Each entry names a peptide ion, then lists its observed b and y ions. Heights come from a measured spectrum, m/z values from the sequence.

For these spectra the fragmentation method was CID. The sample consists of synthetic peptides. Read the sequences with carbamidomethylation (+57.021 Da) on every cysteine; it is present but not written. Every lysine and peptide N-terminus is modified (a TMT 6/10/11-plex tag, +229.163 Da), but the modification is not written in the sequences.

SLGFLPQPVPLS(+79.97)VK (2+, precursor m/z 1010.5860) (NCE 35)
-----
317.20 (4) [b1]
376.28 (33) [y1]
430.29 (6) [b2]
475.34 (15) [y2]
487.31 (4) [b3]
588.83 (8) [y8 2+]
634.38 (37) [b4]
637.36 (6) [y9 2+]
642.34 (4) [y3]
693.90 (4) [y10 2+]
747.46 (100) [b5]
755.43 (25) [y4]
767.44 (4) [y11 2+]
795.95 (6) [y12 2+]
844.51 (10) [b6]
852.48 (35) [y5]
951.55 (29) [y6]
972.57 (63) [b7]
1048.60 (10) [y7]
1069.62 (4) [b8]
1168.69 (54) [b9]
1176.66 (35) [y8]
1265.75 (4) [b10]
1273.71 (27) [y9]
1378.83 (8) [b11]
1386.80 (8) [y10]
1590.89 (2) [y12]
1644.90 (4) [b13]
-----

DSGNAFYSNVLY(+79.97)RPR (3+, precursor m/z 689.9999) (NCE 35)
-----
272.17 (5) [y2]
336.15 (2) [y4 2+]
345.20 (6) [b1]
392.70 (11) [y5 2+]
428.27 (5) [y3]
432.23 (2) [b2]
442.23 (5) [y6 2+]
489.25 (3) [b3]
499.25 (5) [y7 2+]
542.77 (18) [y8 2+]
603.29 (12) [b4]
624.30 (19) [y9 2+]
671.30 (74) [y4]
674.33 (49) [b5]
697.83 (1) [y10 2+]
733.35 (3) [y11 2+]
784.39 (100) [y5]
790.37 (2) [y12 2+]
818.89 (1) [y13 2+]
821.40 (76) [b6]
862.40 (8) [y14 2+]
883.45 (14) [y6]
898.91 (10) [b13 2+]
947.44 (7) [b14 2+]
984.46 (19) [b7]
997.50 (12) [y7]
1071.49 (8) [b8]
1084.53 (11) [y8]
1185.54 (13) [b9]
1247.59 (4) [y9]
1284.61 (5) [b10]
-----

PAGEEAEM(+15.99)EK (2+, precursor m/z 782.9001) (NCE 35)
-----
376.28 (74) [y1]
398.26 (39) [b2]
426.72 (2) [y5 2+]
455.28 (17) [b3]
505.32 (29) [y2]
555.76 (1) [y7 2+]
584.32 (70) [b4]
652.35 (40) [y3]
713.37 (97) [b5]
784.40 (6) [b6]
852.43 (42) [y5]
913.45 (100) [b7]
981.48 (31) [y6]
1060.48 (12) [b8]
1110.52 (10) [y7]
1167.54 (29) [y8]
1189.52 (38) [b9]
1238.58 (9) [y9]
-----

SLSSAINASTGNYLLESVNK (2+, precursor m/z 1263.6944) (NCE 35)
-----
376.28 (15) [y1]
430.29 (15) [b2]
490.32 (36) [y2]
517.32 (23) [b3]
589.39 (16) [y3]
604.35 (45) [b4]
675.39 (86) [b5]
676.42 (91) [y4]
683.38 (2) [y10 2+]
733.91 (3) [y11 2+]
788.47 (100) [b6]
805.46 (54) [y5]
869.96 (1) [y14 2+]
902.51 (77) [b7]
918.55 (53) [y6]
962.02 (3) [y16 2+]
973.55 (87) [b8]
1005.54 (4) [y17 2+]
1031.63 (49) [y7]
1049.05 (9) [y18 2+]
1060.58 (42) [b9]
1105.60 (5) [y19 2+]
1161.63 (18) [b10]
1194.69 (48) [y8]
1218.65 (22) [b11]
1308.74 (18) [y9]
1332.70 (39) [b12]
1365.76 (58) [y10]
1466.81 (58) [y11]
1495.76 (43) [b13]
1553.84 (87) [y12]
1608.84 (47) [b14]
1624.87 (59) [y13]
1721.93 (64) [b15]
1738.92 (100) [y14]
1850.97 (48) [b16]
1852.00 (71) [y15]
1923.04 (15) [y16]
1938.00 (10) [b17]
-----